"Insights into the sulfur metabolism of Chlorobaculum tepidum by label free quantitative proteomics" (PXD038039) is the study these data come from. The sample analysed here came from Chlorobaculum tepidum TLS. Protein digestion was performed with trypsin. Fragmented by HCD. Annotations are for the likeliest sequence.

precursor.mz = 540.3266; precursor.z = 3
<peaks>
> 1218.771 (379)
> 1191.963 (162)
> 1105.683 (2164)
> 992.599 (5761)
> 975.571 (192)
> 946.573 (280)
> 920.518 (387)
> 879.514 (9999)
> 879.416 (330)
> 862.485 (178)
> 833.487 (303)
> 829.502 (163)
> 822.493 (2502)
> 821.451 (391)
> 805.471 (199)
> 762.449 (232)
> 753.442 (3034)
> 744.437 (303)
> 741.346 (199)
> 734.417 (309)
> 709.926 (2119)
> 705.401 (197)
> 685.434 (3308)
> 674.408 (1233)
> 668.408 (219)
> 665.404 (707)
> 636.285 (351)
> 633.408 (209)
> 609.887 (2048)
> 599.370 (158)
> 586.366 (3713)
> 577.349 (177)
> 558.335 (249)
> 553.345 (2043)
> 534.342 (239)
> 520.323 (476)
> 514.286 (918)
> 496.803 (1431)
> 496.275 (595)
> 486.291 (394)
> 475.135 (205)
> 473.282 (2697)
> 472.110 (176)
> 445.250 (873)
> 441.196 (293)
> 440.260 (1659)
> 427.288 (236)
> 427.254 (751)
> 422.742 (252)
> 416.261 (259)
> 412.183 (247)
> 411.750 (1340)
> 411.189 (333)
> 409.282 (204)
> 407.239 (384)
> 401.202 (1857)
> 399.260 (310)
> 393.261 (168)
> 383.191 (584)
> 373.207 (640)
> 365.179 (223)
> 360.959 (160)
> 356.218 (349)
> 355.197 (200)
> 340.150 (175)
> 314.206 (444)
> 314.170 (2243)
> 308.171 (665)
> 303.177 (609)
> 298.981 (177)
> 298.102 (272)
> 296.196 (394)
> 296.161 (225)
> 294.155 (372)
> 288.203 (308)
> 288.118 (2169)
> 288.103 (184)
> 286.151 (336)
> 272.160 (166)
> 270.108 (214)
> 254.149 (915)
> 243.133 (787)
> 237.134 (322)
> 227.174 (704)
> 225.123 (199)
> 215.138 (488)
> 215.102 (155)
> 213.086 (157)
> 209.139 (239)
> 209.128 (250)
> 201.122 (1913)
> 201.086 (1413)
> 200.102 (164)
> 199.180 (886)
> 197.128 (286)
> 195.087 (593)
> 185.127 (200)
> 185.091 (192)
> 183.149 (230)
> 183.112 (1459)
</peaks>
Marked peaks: b2-H2O at 183.112, internal-GH at 195.087, internal-LL-CO at 199.180, internal-AE at 201.086, b2 at 201.122, internal-HV-CO at 209.139, internal-EL-CO at 215.138, internal-EL-H2O at 225.123, internal-LL at 227.174, internal-HV at 237.134, internal-EL at 243.133, b3-H2O at 254.149, internal-SAE-H2O at 270.108, b3 at 272.160, y2-NH3 at 286.151, internal-SAE at 288.118, internal-GHV at 294.155, internal-AEL-H2O at 296.161, y2 at 303.177, internal-LGH at 308.171, internal-AEL at 314.170, internal-ELL at 356.218, a4 at 373.207, b4-H2O at 383.191, b4 at 401.202, internal-LGHV at 407.239, y7++ at 411.750, y3 at 416.261, internal-AELL at 427.254, y8++ at 440.260, y4 at 473.282, a5 at 486.291, b5-H2O at 496.275, y9++ at 496.803, b5 at 514.286, y10++ at 553.345, y5 at 586.366, y11++ at 609.887, y12-H2O++ at 665.404, y6-NH3 at 668.408, y12++ at 674.408, y6 at 685.434, y13++ at 709.926, y14-H2O++ at 744.437, y14++ at 753.442, y7-NH3 at 805.471, y7 at 822.493, y8-NH3 at 862.485, y8 at 879.514, y9-NH3 at 975.571, y9 at 992.599, y10 at 1105.683, y11 at 1218.771
Peptide: LSAELLLGHVLGLQR (prob. 0.99)
Elemental formula: C73H127N21O20
Calculated mass: 1617.9566 Da
Error: +0.8 ppm
Matched intensity: 85%
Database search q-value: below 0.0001
Protein match: Release factor glutamine methyltransferase (prmC, Q8KCD5)
Position in protein: 30-44
Neutral mass: 1617.958 Da
Order taken from the database: Q14-R15